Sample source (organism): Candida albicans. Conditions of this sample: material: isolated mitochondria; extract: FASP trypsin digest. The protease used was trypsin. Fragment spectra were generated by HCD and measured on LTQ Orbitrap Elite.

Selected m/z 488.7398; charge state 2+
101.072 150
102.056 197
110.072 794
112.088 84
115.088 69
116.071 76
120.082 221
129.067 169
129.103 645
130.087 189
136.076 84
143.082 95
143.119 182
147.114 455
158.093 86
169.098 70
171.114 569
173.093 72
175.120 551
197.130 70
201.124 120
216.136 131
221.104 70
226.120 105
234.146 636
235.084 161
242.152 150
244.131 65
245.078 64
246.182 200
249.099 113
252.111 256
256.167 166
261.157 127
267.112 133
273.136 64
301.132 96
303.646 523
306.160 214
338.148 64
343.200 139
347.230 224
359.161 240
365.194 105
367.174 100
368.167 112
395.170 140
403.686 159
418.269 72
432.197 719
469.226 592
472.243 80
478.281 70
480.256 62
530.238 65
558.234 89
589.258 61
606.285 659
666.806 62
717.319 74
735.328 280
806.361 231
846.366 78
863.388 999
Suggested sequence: IGAEHYMR, near certain
Modifications: none | Cleavages seen: 7 of 7 | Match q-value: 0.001 | Protein match: High-affinity glucose transporter 1 (HGT1, A0A1D8PCL1) | Neutral mass: 975.465 Da | Residues the ladder does not order: none
Ion assignments: {"y1+": 175.12, "y2+": 306.16, "y3+": 469.23, "y4+": 606.29, "y4++": 303.65, "y5+": 735.33, "y5++": 368.17, "y6+": 806.36, "y6++": 403.69, "y7+": 863.39, "y7++": 432.20, "b2+": 171.11, "b3+": 242.15, "y1-NH3+": 158.09, "y4-NH3+": 589.26, "y5-H2O+": 717.32, "y5-H2O++": 359.16, "y6-NH3++": 395.17, "y7-NH3+": 846.37, "a2+": 143.12, "internal GA-CO": 101.07, "internal GA": 129.07, "internal EH-H2O": 249.10, "internal EH": 267.11, "internal HY-CO": 273.14, "internal HY": 301.13, "internal AEH": 338.15, "imm(E)": 102.06, "imm(H)": 110.07, "imm(R-NH3)": 112.09, "imm(Y)": 136.08}